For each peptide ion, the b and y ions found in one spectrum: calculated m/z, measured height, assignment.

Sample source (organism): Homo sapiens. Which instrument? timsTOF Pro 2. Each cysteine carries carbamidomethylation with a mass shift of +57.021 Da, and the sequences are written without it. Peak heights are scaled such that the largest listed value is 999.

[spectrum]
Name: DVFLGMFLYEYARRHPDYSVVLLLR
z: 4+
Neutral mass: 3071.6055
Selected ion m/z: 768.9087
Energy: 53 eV
# m/z,интенсивность,отнесение
288.203,740,y2
514.371,490,y4
532.277,80,b5
613.440,490,y5
799.540,633,y7
803.392,722,b13++
810.385,375,b7
962.603,535,y8
994.047,98,y16++
1075.579,375,y17++
1077.630,473,y9
1086.533,401,b9
1132.121,999,y18++
1137.544,562,b18++
1174.683,731,y10
1205.655,705,y19++
1299.686,80,y21++
1311.742,259,y11

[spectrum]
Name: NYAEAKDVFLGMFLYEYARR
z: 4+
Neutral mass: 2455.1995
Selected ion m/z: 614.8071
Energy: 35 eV
# m/z,интенсивность,отнесение
283.164,999,y4++
349.151,364,b3
478.193,576,b4
624.813,550,y9++
653.324,694,y10++
670.321,364,b12++
677.325,406,b6
694.363,483,y5
709.866,719,y11++
783.400,643,y12++
792.352,737,b7
857.426,449,y6
890.448,517,y14++
891.421,229,b8
954.495,601,y15++
970.510,779,y7
990.014,533,y16++
1038.489,322,b9
1117.579,178,y8

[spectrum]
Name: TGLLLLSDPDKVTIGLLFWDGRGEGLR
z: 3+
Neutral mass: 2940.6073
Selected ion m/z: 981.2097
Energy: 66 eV
# m/z,интенсивность,отнесение
272.160,887,b3
345.224,552,y3
372.709,731,y7++
498.329,567,b5
531.289,708,y5
738.391,701,y13++
744.411,164,y7
845.457,999,y15++
894.991,529,y16++
959.039,320,y17++
1016.552,276,y18++
1065.079,537,y19++
1166.108,529,y21++
1192.586,336,y10
1222.650,581,y22++
1252.715,179,b12
1305.670,201,y11
1335.734,336,y24++
1418.754,261,y12
1588.859,447,y14
1689.907,186,y15

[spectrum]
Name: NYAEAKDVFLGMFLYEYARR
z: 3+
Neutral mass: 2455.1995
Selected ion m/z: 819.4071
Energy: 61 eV
# m/z,интенсивность,отнесение
278.114,275,b2
339.166,365,b6++
349.151,470,b3
402.257,48,y3
478.193,259,b4
485.759,307,y7++
549.230,418,b5
559.293,560,y8++
565.320,58,y4
576.290,360,b10++
624.813,581,y9++
653.324,629,y10++
677.325,338,b6
694.363,238,y5
709.866,95,y11++
783.400,328,y12++
792.352,233,b7
800.397,301,b14++
832.935,513,y13++
857.426,328,y6
881.929,571,b15++
890.448,402,y14++
891.421,238,b8
954.495,301,y15++
970.510,365,y7
990.014,999,y16++
1038.489,122,b9
1054.535,375,y17++
1090.054,449,y18++
1117.579,270,y8
1151.573,264,b10
1248.619,344,y9
1305.641,513,y10
1418.725,254,y11
1565.793,322,y12
1664.862,63,y13
1762.851,317,b15
1779.889,143,y14

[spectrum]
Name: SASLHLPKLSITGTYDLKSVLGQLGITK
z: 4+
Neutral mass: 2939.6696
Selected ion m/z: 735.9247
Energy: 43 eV
# m/z,интенсивность,отнесение
359.193,298,b4
418.266,631,y4
496.251,602,b5
609.336,999,b6
624.869,319,b12++
659.409,290,y6
703.904,567,b14++
706.388,432,b7
716.430,850,y7
829.514,666,y8
834.483,439,b8
842.949,900,b16++
897.504,510,y17++
899.491,559,b17++
928.583,234,y9
947.567,262,b9
954.046,71,y18++
1015.615,418,y10
1034.599,170,b10
1054.104,290,y20++
1118.152,503,y21++
1143.710,645,y11
1166.678,510,y22++
1248.731,234,b12
1256.794,397,y12
1371.821,361,y13
1406.800,319,b14
1534.884,234,y14
1635.932,170,y15
1794.001,369,y17
1907.085,85,y18
1994.117,234,y19

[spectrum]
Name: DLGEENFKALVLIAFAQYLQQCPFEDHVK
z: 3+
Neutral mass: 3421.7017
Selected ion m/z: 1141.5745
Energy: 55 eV
# m/z,интенсивность,отнесение
383.240,317,y3
467.219,532,b8++
498.267,161,y4
544.225,285,b5
580.264,414,y9++
627.310,494,y5
658.268,247,b6
665.356,999,b12++
721.898,322,b13++
757.417,612,b14++
782.367,526,y12++
805.336,263,b7
846.396,462,y13++
866.469,387,b16++
871.431,414,y7
881.914,451,y14++
930.499,381,b17++
955.449,451,y15++
990.967,644,y16++
1004.468,279,b9
1012.030,231,b18++
1031.462,242,y8
1047.509,532,y17++
1117.552,247,b10
1132.602,370,b20++
1153.586,349,y19++
1159.520,199,y9
1196.631,607,b21++
1216.621,537,b11
1287.579,306,y10
1329.705,258,b12
1400.663,354,y11
1442.789,349,b13
1513.826,124,b14
1563.726,306,y12
1589.271,505,b27++
1597.803,381,y27++
1660.895,183,b15
1691.785,252,y13
1731.932,204,b16
1762.822,140,y14
1859.990,295,b17
1980.927,54,y16

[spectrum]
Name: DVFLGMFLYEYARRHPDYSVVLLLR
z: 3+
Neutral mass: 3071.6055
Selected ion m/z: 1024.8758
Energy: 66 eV
# m/z,интенсивность,отнесение
215.103,782,b2
288.203,500,y2
362.171,598,b3
400.274,66,y7++
401.287,361,y3
475.255,335,b4
514.371,460,y4
532.277,579,b5
613.440,348,y5
656.375,217,y11++
663.317,703,b6
712.508,309,y6
734.425,736,y12++
799.540,749,y7
810.385,355,b7
812.476,677,y13++
847.994,460,y14++
881.443,92,b14++
923.470,565,b8
929.526,545,y15++
949.972,177,b15++
962.603,999,y8
994.047,545,y16++
998.499,408,b16++
1056.012,315,b17++
1075.579,151,y17++
1077.630,388,y9
1132.121,559,y18++
1137.544,657,b18++
1174.683,730,y10
1181.060,611,b19++
1205.655,545,y19++
1215.575,329,b10
1230.594,467,b20++
1271.175,467,y20++
1280.128,690,b21++
1299.686,697,y21++
1311.742,289,y11
1336.670,605,b22++
1356.228,565,y22++
1378.639,223,b11
1393.212,447,b23++
1429.762,210,y23++
1449.676,736,b12
1449.754,598,b24++
1467.843,66,y12
1898.937,447,b15
1987.087,309,y16

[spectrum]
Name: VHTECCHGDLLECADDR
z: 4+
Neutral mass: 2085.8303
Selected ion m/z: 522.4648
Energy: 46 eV
# m/z,интенсивность,отнесение
237.135,883,b2
290.146,681,y2
338.182,859,b3
405.173,867,y3
476.210,999,y4
627.255,271,b5
636.241,635,y5
765.283,666,y6
1096.393,488,b9

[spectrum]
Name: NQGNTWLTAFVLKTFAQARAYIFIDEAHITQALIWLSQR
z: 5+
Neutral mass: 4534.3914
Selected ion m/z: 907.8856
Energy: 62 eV
# m/z,интенсивность,отнесение
390.210,999,y3
503.294,638,y4
689.373,676,y5
802.457,485,y6
861.454,457,b15++
915.541,485,y7
947.513,86,y16++
986.578,904,y8
1114.637,114,y9
1159.121,400,y19++
1215.684,447,y10
1232.606,723,b11
1328.769,913,y11
1465.827,257,y12
1652.404,371,y28++
1810.936,419,b32++

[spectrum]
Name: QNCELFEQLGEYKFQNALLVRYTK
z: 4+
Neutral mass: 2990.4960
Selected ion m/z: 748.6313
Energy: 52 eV
# m/z,интенсивность,отнесение
243.109,186,b2
390.242,258,y6++
403.139,254,b3
411.224,340,y3
532.182,233,b4
567.325,265,y4
603.354,197,y10++
645.266,276,b5
666.393,648,y5
740.935,387,y12++
779.477,118,y6
792.334,290,b6
892.561,727,y7
915.499,32,y15++
921.377,186,b7
963.599,540,y8
972.041,233,y16++
1036.070,265,y17++
1049.436,143,b8
1077.641,999,y9
1100.592,422,y18++
1162.520,190,b9
1205.700,652,y10
1219.541,240,b10
1352.769,988,y11
1480.863,326,y12
1643.927,150,y13
1829.991,97,y15
1943.075,165,y16

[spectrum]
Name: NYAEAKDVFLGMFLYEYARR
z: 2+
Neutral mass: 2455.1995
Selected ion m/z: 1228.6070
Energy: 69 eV
# m/z,интенсивность,отнесение
278.114,456,b2
478.193,999,b4
549.230,607,b5
677.325,536,b6
694.363,152,y5
792.352,512,b7
857.426,304,y6
891.421,344,b8
970.510,224,y7
1038.489,519,b9
1117.579,384,y8
1151.573,400,b10
1208.595,448,b11
1305.641,176,y10
1339.635,496,b12
1418.725,599,y11
1565.793,80,y12
1664.862,96,y13
1779.889,336,y14
1979.021,216,y16

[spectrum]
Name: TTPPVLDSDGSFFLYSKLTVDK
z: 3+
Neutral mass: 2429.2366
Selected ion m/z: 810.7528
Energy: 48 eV
# m/z,интенсивность,отнесение
262.140,359,y2
361.208,435,y3
462.256,584,y4
477.269,789,y8++
533.811,256,y9++
575.340,507,y5
703.435,543,y6
790.467,410,y7
811.420,318,b8
853.935,533,y15++
911.449,599,y16++
926.447,338,b9
928.459,292,b17++
953.530,999,y8
967.991,492,y17++
983.468,159,b10
1017.525,266,y18++
1066.052,348,y19++
1066.614,323,y9
1114.578,323,y20++
1213.683,604,y10
1360.751,333,y11
1447.783,102,y12
1504.805,328,y13
1706.864,190,y15
1821.891,169,y16
1934.975,210,y17